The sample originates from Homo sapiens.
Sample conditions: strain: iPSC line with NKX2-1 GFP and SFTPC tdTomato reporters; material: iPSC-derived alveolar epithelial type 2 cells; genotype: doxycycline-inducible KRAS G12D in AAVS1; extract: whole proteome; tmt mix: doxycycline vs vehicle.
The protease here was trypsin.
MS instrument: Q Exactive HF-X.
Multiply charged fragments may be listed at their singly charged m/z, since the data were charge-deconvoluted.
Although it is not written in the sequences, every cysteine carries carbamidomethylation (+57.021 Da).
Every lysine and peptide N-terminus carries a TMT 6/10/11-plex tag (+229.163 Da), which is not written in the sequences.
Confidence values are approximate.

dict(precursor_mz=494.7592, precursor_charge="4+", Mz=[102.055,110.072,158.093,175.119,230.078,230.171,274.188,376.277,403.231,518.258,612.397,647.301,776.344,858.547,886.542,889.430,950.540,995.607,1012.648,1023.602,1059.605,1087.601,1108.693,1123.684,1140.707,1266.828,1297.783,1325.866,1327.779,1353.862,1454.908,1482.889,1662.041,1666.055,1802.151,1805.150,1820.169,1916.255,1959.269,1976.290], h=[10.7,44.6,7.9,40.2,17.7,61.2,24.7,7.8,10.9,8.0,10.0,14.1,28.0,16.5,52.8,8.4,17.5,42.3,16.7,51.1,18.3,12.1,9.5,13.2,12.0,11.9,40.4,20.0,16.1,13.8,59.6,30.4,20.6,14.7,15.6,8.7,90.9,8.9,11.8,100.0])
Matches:
1. SM[Oxidation]EKHIEEDEVR - 99%
Modified residues: oxidation on M2; Elemental formula: C77[13C]8H140N20[15N]2O29S; Theoretical neutral mass: 1975.0086 Da; Precursor mass error: -0.5 ppm; Share of listed intensity explained: 40%; Bond coverage: 8 of 11; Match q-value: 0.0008; From protein: Syntaxin-3 (STX3, Q13277); Observed mass: 1975.008 Da; Residues the ladder does not order: S1-K4
Annotated peaks: 102.06 (imm E); 110.07 (imm H); 158.09 (y1-NH3); 175.12 (y1); 230.17 (cleaved tag); 274.19 (y2); 403.23 (y3); 518.26 (y4); 647.30 (y5); 776.34 (y6); 886.54 (b4-CH4SO); 889.43 (y7); 950.54 (b4); 1023.60 (b5-CH4SO); 1059.61 (a5); 1087.60 (b5)